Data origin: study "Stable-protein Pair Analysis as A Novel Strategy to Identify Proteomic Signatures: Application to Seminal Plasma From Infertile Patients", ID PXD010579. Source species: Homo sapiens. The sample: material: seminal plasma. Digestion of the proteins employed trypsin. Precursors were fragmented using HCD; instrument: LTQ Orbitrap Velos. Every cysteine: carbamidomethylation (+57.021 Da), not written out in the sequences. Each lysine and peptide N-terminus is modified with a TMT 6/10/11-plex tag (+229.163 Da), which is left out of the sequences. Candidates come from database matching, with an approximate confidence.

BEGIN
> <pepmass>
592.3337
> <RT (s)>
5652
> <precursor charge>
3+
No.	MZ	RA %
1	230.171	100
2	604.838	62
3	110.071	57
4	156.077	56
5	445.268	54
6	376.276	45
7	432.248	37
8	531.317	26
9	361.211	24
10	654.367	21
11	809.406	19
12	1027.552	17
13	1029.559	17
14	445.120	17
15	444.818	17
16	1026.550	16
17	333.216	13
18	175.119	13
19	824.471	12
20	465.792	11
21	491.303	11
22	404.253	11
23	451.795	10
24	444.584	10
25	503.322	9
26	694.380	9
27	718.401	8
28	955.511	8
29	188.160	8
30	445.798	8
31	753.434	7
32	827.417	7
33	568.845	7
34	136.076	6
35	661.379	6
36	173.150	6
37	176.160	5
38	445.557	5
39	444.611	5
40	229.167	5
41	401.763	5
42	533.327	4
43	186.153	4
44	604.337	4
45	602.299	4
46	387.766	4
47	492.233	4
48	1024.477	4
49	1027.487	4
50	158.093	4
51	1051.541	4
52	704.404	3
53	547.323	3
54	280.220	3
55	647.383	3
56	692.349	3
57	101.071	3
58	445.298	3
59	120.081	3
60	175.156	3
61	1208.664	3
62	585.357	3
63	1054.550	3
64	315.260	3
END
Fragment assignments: imm Q (101.071), imm H (110.071), imm Y (136.076), y1 (156.077), whole tag (230.171), b3²⁺ (401.763), b4²⁺ (465.792), b5²⁺ (547.323), b6²⁺ (604.838), b7²⁺ (661.379), b8²⁺ (718.401), b6 (1208.664)
Putative peptide: KSQQYDLNALH
Certainty: 99%
Chemical formula: C73[13C]8H129N19[15N]2O23
Calculated mass: 1773.9779 Da
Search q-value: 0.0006
Precursor neutral mass: 1773.979 Da
Specificity: one end was not made by the enzyme
Order taken from the database: K1-Q3, A9-L10